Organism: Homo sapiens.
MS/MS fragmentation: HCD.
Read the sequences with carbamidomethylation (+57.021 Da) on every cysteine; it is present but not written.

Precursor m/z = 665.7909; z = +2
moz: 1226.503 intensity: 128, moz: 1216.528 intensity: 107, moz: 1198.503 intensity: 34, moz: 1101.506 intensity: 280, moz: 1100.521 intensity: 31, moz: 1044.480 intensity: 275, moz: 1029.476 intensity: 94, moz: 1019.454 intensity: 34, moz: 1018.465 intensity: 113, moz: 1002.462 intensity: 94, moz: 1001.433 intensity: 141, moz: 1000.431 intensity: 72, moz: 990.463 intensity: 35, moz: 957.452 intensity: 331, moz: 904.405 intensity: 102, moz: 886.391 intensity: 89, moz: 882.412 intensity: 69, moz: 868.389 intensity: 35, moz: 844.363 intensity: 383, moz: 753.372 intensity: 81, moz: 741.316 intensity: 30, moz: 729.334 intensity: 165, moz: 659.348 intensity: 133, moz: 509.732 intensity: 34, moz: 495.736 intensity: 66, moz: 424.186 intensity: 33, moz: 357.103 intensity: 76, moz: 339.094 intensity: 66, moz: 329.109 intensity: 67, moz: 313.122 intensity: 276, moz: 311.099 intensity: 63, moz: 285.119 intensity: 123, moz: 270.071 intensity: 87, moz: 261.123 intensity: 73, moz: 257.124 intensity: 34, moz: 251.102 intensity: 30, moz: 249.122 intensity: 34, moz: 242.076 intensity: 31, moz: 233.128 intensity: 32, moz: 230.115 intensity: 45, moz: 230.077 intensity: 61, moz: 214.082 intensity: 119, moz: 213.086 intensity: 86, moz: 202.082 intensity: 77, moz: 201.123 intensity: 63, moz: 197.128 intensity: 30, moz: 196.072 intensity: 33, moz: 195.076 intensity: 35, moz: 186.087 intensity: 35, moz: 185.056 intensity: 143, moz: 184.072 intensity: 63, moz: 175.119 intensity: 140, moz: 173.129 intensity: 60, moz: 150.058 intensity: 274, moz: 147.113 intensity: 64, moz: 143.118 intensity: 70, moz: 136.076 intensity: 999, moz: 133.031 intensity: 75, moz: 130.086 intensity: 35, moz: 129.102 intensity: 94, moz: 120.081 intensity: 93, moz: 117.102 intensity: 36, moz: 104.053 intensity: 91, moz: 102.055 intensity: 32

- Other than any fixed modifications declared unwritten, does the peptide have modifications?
  Yes, the peptide carries deamidation on N2.

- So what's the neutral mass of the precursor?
  1329.567 Da, found by subtracting 1.00728 from the m/z and multiplying the difference by 2.

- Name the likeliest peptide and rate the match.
  NN[Deamidated]GSLDRPYYM [99%]

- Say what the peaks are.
  Imm-M = 104.053, Imm-Y = 136.076, y1 = 150.058, internal SL-CO = 173.129, internal SL = 201.123, a2 = 202.082, b2 = 230.077, internal PY-CO = 233.128, internal PY = 261.123, b3-NH3 = 270.071, y2 = 313.122, b4-NH3 = 357.103, internal PYY = 424.186, b9(2+) = 509.732, y5 = 729.334, b7-NH3 = 741.316, y6 = 844.363, y7 = 957.452, a9 = 990.463, b9-NH3 = 1001.433, b9 = 1018.465, y8 = 1044.480, y9 = 1101.506, y10 = 1216.528